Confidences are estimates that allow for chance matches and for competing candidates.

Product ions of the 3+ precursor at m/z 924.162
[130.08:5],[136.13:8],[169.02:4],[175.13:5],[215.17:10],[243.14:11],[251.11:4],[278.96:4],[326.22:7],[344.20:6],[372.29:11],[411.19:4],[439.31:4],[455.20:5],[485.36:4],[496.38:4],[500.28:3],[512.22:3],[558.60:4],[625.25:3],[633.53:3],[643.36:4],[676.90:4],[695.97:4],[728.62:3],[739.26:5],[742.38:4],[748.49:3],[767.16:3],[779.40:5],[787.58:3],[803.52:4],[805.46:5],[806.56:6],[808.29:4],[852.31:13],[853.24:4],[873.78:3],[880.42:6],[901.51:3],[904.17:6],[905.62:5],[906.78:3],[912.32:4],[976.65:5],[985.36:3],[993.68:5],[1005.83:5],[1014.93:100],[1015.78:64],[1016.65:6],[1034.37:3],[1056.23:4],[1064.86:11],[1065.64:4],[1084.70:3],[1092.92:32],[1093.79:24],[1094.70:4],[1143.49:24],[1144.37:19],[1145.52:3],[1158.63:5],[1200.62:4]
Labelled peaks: nothing assigned
First choice: unknown
Precursor neutral mass: 2769.464 Da

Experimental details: The digesting enzyme was trypsin. MS/MS on Orbitrap Fusion, fragmentation by HCD. Expect fragment mass errors of up to 0.5 m/z.